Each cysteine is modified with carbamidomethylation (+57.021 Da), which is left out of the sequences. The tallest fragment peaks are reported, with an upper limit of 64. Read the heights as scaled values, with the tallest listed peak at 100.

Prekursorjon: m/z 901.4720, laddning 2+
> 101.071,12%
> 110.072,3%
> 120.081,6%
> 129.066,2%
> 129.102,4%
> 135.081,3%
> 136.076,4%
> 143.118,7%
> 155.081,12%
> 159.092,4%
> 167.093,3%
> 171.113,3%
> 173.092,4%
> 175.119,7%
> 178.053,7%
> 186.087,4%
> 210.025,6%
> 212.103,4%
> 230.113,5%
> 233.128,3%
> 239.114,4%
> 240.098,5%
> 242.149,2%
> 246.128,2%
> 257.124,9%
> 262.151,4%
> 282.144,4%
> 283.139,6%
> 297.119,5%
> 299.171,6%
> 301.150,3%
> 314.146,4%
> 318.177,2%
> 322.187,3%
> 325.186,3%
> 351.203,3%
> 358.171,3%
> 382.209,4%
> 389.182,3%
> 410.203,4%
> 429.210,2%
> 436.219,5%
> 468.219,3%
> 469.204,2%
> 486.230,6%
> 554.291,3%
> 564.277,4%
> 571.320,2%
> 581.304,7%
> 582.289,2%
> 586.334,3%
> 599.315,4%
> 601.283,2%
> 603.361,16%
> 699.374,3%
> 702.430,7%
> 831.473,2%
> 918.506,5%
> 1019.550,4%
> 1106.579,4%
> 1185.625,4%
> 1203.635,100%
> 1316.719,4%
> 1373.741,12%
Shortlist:
#1 ATQQGLPSTSEVPALFR: 0.99
Molecular formula: C79H128N22O26; Calculated mass: 1800.9370 Da; Precursor error: -4.2 ppm; Share of listed intensity explained: 75%; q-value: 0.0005; Stretches of unproven order: A1-T2, P13-L15
Annotation:
101.07  imm Q
120.08  imm F
143.12  internal GL-CO
155.08  b2-H2O+
171.11  internal GL
173.09  b2+
175.12  y1+
186.09  internal QG
212.10  internal TQ-H2O
230.11  internal TQ
257.12  internal QQ
283.14  b3-H2O+
299.17  internal QGL
301.15  b3+
314.15  internal QQG
322.19  y2+
358.17  internal TQQ
429.21  b4+
468.22  b5-H2O+
469.20  b5-NH3+
486.23  b5+
571.32  a6+
581.30  b6-H2O+
582.29  b6-NH3+
586.33  y5-NH3+
599.32  b6+
601.28  internal PSTSEV
603.36  y5+
702.43  y6+
831.47  y7+
918.51  y8+
1019.55  y9+
1106.58  y10+
1185.63  y11-H2O+
1203.64  y11+
1316.72  y12+
1373.74  y13+

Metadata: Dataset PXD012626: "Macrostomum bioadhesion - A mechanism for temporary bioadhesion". This sample is of Macrostomum lignano origin. Recorded for this sample: strain: DV1; material: adhesive footprints. Proteins were proteolysed with trypsin. Instrument = Q Exactive; fragmentation = HCD.